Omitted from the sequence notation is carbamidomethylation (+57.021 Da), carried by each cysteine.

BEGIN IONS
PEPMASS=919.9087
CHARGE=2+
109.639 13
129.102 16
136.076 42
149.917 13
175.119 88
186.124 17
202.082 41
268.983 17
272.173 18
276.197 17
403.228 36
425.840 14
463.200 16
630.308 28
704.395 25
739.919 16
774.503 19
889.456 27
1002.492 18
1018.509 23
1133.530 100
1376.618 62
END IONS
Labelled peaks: [(175.119, "y1"), (202.082, "b2"), (403.228, "y3"), (463.200, "b4"), (704.395, "y6"), (1018.509, "y9"), (1133.530, "y10"), (1376.618, "y13")]
First choice: SNNFDGADENASTILDR
Assignment confidence: 90%
Mods: none; Elemental formula: C74H115N23O32; Theoretical neutral mass: 1837.8078 Da; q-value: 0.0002; From protein: Uncharacterized protein (Tb11.01.0280, Q384J2); Position in protein: 747-763; Residues whose order the peaks leave open: S1-N2, N3-F4, D5-A7, E9-A11, S12-I14, L15-D16

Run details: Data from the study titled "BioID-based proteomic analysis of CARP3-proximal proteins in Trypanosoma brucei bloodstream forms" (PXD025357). The material is from Trypanosoma brucei. The sample: material: cells; time: bloodstream form. The protein sample was treated with trypsin for digestion. The experiment used Q Exactive as its mass spectrometer. The software merged each recognised isotope cluster into one peak at charge 1.